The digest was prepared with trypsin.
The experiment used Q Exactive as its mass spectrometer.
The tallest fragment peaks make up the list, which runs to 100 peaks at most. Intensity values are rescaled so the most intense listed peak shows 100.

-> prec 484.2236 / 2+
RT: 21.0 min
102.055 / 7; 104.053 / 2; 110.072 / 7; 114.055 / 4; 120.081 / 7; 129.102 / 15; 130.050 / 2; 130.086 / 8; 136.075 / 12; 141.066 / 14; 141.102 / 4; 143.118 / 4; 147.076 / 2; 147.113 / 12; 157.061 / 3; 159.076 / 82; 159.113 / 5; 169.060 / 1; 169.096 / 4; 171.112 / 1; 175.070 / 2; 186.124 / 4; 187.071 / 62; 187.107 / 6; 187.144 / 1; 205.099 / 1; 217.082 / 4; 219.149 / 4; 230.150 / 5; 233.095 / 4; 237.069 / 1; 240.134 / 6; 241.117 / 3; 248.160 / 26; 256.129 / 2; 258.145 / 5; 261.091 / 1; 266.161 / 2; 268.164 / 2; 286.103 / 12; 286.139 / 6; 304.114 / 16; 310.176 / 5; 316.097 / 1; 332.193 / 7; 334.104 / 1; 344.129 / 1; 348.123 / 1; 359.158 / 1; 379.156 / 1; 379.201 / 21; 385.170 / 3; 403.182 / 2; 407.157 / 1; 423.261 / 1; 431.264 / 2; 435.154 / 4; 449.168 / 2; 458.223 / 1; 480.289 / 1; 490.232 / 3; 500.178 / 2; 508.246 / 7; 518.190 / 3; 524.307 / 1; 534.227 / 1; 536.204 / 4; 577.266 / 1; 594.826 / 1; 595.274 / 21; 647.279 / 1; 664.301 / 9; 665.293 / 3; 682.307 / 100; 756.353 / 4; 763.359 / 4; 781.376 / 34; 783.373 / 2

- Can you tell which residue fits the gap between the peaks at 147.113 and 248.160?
  The gap equals 101.047 and corresponds to threonine (T), which has a residue mass of 101.048.

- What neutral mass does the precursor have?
  The neutral mass is 966.433 Da, from (m/z − 1.00728) × 2.

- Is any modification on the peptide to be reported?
  None.

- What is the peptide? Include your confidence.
  DAVSSEMTK [high, 99%]

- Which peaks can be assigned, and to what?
  682.307 y6
159.076 a2
187.071 b2
781.376 y7
248.160 y2
595.274 y5
379.201 y3
304.114 int. SSE
129.102 y1-H2O
286.103 int. SSE-H2O
147.113 y1
664.301 y6-H2O
130.086 y1-NH3
508.246 y4
102.055 immonium E
187.107 int. VS
286.139 b3
159.113 int. VS-CO
258.145 a3
230.150 y2-H2O
435.154 int. SSEM
143.118 int. AV-CO
169.096 int. VS-H2O
763.359 y7-H2O
217.082 int. SE
233.095 int. MT
157.061 int. SS-H2O
490.232 y4-H2O
147.076 int. SS-CO
403.182 int. VSSE
104.053 immonium M
449.168 int. SEMT
175.070 int. SS
205.099 int. MT-CO
348.123 int. SEM
169.060 b2-H2O
261.091 int. EM
577.266 y5-H2O
171.112 int. AV